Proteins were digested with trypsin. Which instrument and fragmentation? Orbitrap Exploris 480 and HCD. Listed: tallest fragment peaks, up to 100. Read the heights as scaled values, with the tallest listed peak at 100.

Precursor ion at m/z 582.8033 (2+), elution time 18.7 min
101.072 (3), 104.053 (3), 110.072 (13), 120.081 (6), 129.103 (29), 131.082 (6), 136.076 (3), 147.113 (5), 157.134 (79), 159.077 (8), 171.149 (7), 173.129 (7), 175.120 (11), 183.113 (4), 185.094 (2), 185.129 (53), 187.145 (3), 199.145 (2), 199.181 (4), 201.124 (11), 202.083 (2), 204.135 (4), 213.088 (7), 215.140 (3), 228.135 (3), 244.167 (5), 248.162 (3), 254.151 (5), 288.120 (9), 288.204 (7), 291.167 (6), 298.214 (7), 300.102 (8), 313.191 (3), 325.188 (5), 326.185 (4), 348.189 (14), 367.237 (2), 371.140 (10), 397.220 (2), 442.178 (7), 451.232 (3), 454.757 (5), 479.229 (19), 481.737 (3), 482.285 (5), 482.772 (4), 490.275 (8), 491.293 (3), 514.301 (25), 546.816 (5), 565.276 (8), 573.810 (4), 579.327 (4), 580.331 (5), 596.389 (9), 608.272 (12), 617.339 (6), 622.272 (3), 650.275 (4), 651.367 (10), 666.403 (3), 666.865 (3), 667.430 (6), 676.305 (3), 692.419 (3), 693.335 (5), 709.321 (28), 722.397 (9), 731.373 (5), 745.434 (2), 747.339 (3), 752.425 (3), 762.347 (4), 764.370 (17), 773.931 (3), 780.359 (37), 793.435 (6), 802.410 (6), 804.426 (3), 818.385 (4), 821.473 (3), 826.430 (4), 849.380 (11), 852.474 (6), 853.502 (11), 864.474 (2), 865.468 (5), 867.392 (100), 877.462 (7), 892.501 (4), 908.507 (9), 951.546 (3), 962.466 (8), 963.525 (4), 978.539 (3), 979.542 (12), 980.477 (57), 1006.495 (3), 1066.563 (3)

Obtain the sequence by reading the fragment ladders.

Since the precursor at m/z 582.8033 has charge 2+, its neutral mass is 1163.592 Da.

y ladder from the C-terminus, baseline water + proton = 19.018:
y1 147.113: +128.095 = K
y2 204.135: +57.022 = G
y3 291.167: +87.032 = S
y4 348.189: +57.022 = G
y5 479.229: +131.040 = M
y6 608.272: +129.043 = E
y7 709.321: +101.049 = T
y8 780.359: +71.038 = A
y9 867.392: +87.033 = S
y10 980.477: +113.085 = L/I
From the last y ion to the intact peptide (MH+): 184.12 = a gap (could be A + L/I, in either order)

b series, N-terminal end first, starting from the mass of a proton (1.007):
b2 185.129: +184.122 = a gap (could be A + L/I, in either order)
b3 298.214: +113.085 = L/I

What the steps support is {184.122}LSATEMGSGK; they leave the rest open. Each L may be isoleucine.

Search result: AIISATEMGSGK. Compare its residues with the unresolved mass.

- AI: calculated 184.121, observed 184.122
Total: 1163.586 Da calculated, 1163.592 Da from the precursor.

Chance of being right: 0.99
Marked peaks: y1+ at 147.113, y2+ at 204.135, y3+ at 291.167, y4+ at 348.189, y5+ at 479.229, y6+ at 608.272, y7+ at 709.321, y8+ at 780.359, y9+ at 867.392, y10+ at 980.477, b2+ at 185.129, b3+ at 298.214, y1-H2O+ at 129.103, y8-H2O+ at 762.347, y9-H2O+ at 849.380, y10-H2O+ at 962.466, y10-H2O++ at 481.737, b4-H2O+ at 367.237, a2+ at 157.134, internal IS-CO at 173.129, internal IS-H2O at 183.113, internal IS at 201.124, internal GSG at 202.083, immonium M at 104.053
Looks chimeric with: SAEIAQGFGER/2 at m/z 582.79, with b2+ at 159.077, y1+ at 175.120, b3+ at 288.120, y5+ at 565.276, y6+ at 693.335, y7+ at 764.370, y9+ at 1006.495